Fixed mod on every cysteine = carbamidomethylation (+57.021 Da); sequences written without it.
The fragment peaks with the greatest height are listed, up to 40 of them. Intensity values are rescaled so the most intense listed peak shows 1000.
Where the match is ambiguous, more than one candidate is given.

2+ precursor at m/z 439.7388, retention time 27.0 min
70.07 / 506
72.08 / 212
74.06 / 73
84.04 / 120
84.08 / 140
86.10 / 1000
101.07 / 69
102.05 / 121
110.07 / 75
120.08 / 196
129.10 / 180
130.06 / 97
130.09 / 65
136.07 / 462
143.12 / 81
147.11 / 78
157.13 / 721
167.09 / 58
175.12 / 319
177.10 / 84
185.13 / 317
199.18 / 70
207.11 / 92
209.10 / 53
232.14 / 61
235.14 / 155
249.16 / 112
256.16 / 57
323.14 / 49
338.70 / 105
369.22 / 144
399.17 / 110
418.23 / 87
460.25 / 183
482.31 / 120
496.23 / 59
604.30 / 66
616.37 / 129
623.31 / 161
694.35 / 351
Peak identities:
86.10 imm(L/I)
136.07 imm(Y)
157.13 a2
175.12 y1
185.13 b2
256.16 b3
460.25 y4
623.31 y5
694.35 y6
Best match: AIAYGLDR
Conf.: good
PTMs: none; Elemental formula: C39H63N11O12; Theoretical neutral mass: 877.4658 Da; Precursor mass error: -3.1 ppm; Cleavages seen: 4 of 7; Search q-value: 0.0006; Measured neutral mass: 877.463 Da; Peptide ends: one end was not made by the enzyme; Stretches of unproven order: A1-I2, G5-D7

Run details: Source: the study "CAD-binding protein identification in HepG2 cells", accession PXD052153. Organism: Homo sapiens. Conditions of this sample: strain: HepG2; material: cell lysate; genotype: stable expression of FLAG-tagged CAD; treatment: pull-down with bait FLAG-CAD; extract: anti-FLAG M2 affinity purification, on-bead tryptic digest. The sample was digested using trypsin. Precursors were fragmented using HCD; instrument: Q Exactive.